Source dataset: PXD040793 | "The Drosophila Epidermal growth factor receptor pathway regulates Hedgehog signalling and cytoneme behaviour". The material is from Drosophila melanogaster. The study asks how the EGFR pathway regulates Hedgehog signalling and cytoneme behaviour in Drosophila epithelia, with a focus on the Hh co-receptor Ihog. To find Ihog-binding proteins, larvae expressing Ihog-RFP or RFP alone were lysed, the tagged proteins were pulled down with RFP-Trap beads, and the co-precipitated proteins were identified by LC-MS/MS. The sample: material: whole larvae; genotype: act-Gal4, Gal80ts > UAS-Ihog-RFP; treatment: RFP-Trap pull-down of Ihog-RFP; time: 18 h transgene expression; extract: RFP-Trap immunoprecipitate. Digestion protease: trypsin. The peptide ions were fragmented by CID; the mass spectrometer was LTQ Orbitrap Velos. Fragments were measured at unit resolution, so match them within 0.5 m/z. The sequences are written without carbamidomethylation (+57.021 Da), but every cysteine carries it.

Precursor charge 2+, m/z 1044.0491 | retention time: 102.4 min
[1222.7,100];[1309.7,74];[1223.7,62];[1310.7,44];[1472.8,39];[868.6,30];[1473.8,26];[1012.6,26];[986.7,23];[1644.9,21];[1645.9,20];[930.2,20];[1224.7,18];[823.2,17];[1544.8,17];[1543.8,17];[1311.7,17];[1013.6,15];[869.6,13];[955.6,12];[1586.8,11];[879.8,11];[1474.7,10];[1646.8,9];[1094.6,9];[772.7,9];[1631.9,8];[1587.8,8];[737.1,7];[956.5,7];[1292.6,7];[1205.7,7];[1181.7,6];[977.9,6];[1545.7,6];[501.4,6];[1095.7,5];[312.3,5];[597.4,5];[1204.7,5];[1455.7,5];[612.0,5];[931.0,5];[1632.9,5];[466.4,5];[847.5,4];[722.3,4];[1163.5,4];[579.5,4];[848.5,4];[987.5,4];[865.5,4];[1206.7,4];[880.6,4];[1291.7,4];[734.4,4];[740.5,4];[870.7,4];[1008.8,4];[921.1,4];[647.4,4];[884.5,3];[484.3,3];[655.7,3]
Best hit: DITITAYSPLGSPNRPWAK
ID confidence: very high
Elemental formula: C95H147N25O28; Calculated mass: 2086.0847 Da; Precursor error: -0.5 ppm; Explained intensity: 81%; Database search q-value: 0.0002; Observed mass: 2086.084 Da
Fragment ions:
| m/z | ion |
|---|---|
| 1222.7 | y11 |
| 1309.7 | y12 |
| 1223.7 | y11 isotope |
| 1310.7 | y12 isotope |
| 1472.8 | y13 |
| 868.6 | y7 |
| 1473.8 | y13 isotope |
| 1012.6 | y9 |
| 986.7 | y18++ |
| 1644.9 | y15 |
| 1645.9 | y15 isotope |
| 930.2 | y17++ |
| 823.2 | y15++ |
| 1544.8 | y14 isotope |
| 1543.8 | y14 |
| 1013.6 | y9 isotope |
| 869.6 | y7 isotope |
| 955.6 | y8 |
| 1586.8 | b15 |
| 879.8 | y16++ |
| 772.7 | y14++ |
| 1587.8 | b15 isotope |
| 737.1 | y13++ |
| 956.5 | y8 isotope |
| 1292.6 | y12-NH3 |
| 1205.7 | y11-NH3 |
| 501.4 | y4 |
| 312.3 | b3-H2O |
| 597.4 | b6-H2O |
| 1204.7 | y11-H2O |
| 1455.7 | y13-NH3 |
| 612.0 | y11++ |
| 847.5 | b8-H2O |
| 865.5 | b8 |
| 1206.7 | y11-NH3 isotope |
| 1291.7 | y12-H2O |
| 484.3 | y4-NH3 |